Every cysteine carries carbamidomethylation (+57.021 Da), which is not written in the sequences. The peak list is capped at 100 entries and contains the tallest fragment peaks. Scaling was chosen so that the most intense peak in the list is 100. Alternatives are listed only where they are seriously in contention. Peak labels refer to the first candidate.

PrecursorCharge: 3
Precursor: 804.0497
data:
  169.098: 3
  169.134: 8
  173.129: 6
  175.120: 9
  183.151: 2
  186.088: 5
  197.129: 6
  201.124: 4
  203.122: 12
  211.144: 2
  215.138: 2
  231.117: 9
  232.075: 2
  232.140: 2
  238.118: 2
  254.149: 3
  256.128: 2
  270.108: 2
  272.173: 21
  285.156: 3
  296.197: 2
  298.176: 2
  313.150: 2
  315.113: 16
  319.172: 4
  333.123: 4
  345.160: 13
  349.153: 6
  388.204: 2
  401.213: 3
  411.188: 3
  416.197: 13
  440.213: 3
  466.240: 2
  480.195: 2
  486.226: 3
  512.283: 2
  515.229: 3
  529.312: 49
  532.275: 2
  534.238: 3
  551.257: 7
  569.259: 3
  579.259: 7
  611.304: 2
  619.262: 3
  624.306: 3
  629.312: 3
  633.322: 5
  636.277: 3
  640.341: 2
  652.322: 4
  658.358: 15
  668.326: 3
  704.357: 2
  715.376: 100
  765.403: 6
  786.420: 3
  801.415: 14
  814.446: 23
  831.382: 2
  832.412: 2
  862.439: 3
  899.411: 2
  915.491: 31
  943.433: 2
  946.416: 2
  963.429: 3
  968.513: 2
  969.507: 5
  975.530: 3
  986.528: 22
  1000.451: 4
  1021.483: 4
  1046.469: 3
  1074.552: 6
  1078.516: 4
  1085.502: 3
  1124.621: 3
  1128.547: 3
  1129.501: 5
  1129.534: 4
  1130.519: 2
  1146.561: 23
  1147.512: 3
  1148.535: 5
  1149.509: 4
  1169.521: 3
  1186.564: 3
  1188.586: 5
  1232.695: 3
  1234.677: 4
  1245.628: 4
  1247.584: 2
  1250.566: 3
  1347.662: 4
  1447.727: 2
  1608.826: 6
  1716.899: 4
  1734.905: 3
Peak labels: [(175.120, "y1"), (232.140, "y2"), (319.172, "y3"), (529.312, "y5"), (658.358, "y6"), (715.376, "y7"), (814.446, "y8"), (915.491, "y9"), (986.528, "y10"), (1146.561, "y11"), (1245.628, "y12"), (1447.727, "y14"), (231.117, "b2"), (345.160, "b3"), (416.197, "b4"), (579.259, "b5"), (636.277, "b6"), (963.429, "b9"), (512.283, "y5-NH3"), (640.341, "y6-H2O"), (968.513, "y10-H2O"), (969.507, "y10-NH3"), (1128.547, "y11-H2O"), (1129.534, "y11-NH3"), (619.262, "b6-NH3"), (1046.469, "b10-H2O"), (1147.512, "b11-H2O"), (203.122, "a2"), (388.204, "a4"), (173.129, "internal TV-CO"), (183.151, "internal PL-CO"), (186.088, "internal NA"), (201.124, "internal TV"), (211.144, "internal PL"), (232.075, "internal CA"), (238.118, "internal GPT-H2O"), (256.128, "internal GPT"), (285.156, "internal VNA"), (298.176, "internal PLS"), (315.113, "internal CAT-H2O"), (333.123, "internal CAT"), (349.153, "internal NAY"), (629.312, "internal PTETTV")]
Top hit: MVNAYGPTETTVCATVGEPLSGR (almost certain)
Modified residues: only the fixed ones; Calculated mass: 2409.1304 Da; Mass error: -1.3 ppm; Intensity explained: 66%; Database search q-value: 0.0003; Source protein: Tyrocidine synthase 3 (tycC3, A0ABY3YY77); Taxon: Streptomyces rimosus; Observed mass: 2409.127 Da

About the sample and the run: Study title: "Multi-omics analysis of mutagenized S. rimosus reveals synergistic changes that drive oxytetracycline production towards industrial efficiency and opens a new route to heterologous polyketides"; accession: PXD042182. The sample material stems from Streptomyces rimosus subsp. rimosus. Conditions of this sample: material: cells. Protease for the digest: trypsin. Mass spectrometer: Q Exactive HF. Where isotope peaks gave a fragment's charge, it was converted to its singly charged m/z.